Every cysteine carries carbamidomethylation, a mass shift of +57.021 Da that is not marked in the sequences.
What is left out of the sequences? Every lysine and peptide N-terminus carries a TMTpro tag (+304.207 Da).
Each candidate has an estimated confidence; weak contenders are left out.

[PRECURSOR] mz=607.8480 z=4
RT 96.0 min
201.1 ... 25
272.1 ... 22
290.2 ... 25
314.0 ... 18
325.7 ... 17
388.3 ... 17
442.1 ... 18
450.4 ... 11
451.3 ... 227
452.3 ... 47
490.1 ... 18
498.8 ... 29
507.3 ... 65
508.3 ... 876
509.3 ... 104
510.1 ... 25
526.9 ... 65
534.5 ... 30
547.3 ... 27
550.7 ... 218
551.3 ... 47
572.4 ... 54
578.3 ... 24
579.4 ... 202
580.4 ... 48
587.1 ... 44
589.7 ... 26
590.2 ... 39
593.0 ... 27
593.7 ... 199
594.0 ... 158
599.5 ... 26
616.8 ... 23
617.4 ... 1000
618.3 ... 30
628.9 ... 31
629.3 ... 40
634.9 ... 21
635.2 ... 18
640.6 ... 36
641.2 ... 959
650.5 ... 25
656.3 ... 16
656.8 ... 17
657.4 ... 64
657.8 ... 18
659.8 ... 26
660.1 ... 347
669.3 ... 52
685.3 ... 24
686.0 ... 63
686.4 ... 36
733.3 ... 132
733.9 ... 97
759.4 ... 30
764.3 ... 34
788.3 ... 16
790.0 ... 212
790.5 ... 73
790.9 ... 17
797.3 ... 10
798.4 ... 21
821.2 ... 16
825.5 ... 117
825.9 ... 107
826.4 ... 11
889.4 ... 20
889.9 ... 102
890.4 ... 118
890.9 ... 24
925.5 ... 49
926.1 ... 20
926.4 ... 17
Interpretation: TVEGPLDHALGALAEAAGK
Confidence: confident, 99%
Formula: C95[13C]14H180N24[15N]4O33; Calculated mass: 2427.3619 Da; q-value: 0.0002; Protein match: HTH domain of SpoOJ/ParA/ParB/repB family protein (KY5_1692, A0A291Q4K7); Protein's organism: Streptomyces formicae; Order not fixed by the main ion series: T1-A12
Interpreted peaks:
  451.3 y_1+
  452.3 y_1+ isotope
  508.3 y_2+
  509.3 y_2+ isotope
  579.4 y_3+
  580.4 y_3+ isotope
  594.0 y_10-H2O++
  650.5 y_4+
  733.3 b_12++
  790.0 b_13++
  825.5 b_14++
  890.4 b_15++
  925.5 b_16++

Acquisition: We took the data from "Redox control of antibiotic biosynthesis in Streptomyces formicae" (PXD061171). The sample material stems from Streptomyces formicae. Protease for the digest: trypsin. Instrument used: Orbitrap Eclipse. Fragmentation used: CID. Fragment tolerance: 0.5 m/z.